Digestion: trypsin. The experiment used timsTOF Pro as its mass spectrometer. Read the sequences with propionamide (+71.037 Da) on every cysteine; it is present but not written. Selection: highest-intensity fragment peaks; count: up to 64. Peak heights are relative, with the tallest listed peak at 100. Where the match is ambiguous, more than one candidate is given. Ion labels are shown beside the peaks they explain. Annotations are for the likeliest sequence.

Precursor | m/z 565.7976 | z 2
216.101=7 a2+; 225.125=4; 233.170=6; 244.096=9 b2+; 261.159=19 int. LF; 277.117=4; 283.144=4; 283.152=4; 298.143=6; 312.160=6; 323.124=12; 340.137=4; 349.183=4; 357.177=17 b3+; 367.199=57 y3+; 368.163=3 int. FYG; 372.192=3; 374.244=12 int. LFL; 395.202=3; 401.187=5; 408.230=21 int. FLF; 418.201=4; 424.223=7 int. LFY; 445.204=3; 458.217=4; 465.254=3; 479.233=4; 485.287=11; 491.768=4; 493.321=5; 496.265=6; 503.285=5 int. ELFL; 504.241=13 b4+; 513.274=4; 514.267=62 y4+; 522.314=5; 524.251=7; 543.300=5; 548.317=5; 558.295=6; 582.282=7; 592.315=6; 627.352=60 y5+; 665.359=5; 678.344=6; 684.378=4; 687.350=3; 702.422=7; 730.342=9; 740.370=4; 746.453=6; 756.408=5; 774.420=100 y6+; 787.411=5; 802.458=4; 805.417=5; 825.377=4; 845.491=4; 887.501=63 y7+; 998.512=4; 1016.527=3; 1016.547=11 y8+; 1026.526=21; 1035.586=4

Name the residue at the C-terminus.
Residue: lysine (K).

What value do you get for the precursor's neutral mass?
That works out to 1129.581 Da: (m/z − 1.00728) × 2.

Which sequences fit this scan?
1. NELFLFYGK, 0.99

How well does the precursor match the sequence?
The theoretical m/z is 565.7977, which gives an error of -0.1 ppm.

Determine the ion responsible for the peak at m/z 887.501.
That's y7+ at m/z 887.501, in other words the last 7 residues (LFLFYGK), charge 1+.

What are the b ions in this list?
b2, b3 and b4.

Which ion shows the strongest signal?
It is y6+ at m/z 774.420: the last 6 residues (FLFYGK), charge 1+.